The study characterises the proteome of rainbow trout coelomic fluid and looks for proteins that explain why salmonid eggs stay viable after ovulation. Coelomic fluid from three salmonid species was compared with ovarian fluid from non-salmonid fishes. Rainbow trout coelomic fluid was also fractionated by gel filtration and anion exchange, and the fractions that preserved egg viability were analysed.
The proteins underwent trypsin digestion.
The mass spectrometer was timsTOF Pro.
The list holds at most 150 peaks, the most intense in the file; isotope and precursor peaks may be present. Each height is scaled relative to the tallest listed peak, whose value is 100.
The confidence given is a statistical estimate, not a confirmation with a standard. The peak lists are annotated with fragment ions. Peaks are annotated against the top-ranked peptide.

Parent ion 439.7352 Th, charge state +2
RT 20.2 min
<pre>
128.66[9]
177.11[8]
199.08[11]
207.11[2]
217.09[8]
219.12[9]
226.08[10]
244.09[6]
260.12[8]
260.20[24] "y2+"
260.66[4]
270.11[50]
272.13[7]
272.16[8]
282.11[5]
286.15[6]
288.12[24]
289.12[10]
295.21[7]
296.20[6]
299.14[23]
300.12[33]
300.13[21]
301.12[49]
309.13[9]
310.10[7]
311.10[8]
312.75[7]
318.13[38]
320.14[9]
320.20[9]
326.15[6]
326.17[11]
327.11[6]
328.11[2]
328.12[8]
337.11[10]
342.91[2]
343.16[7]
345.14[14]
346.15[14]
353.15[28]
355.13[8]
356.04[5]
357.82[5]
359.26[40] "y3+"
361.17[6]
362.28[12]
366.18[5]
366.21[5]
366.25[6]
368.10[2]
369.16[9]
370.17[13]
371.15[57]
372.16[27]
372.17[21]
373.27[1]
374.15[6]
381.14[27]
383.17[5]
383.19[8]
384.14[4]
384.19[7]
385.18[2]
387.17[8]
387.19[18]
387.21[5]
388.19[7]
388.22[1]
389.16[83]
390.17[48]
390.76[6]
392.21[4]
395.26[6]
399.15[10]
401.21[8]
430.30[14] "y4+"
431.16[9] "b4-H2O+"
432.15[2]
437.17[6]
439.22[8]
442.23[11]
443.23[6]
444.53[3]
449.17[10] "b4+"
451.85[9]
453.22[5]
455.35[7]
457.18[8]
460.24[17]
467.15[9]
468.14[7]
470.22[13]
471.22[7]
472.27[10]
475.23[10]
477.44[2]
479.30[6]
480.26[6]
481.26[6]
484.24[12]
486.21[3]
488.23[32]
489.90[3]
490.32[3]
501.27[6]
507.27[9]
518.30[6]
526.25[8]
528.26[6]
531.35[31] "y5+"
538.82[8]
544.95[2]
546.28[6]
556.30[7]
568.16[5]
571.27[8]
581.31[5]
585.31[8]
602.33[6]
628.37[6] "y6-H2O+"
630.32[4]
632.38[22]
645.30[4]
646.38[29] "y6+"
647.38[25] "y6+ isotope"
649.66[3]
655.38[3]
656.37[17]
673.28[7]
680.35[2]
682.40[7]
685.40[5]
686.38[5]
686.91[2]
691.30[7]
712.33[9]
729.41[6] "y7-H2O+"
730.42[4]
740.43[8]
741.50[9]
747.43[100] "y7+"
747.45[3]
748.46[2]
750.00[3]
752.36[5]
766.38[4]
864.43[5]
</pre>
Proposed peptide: MTDTAVLK
Match probability: 99%
Modified residues: none; Precursor error: -2.3 ppm; Share of listed intensity explained: 17%; Cleavages seen: 6 of 7; Precursor neutral mass: 877.456 Da; Residues the ladder does not order: L7-K8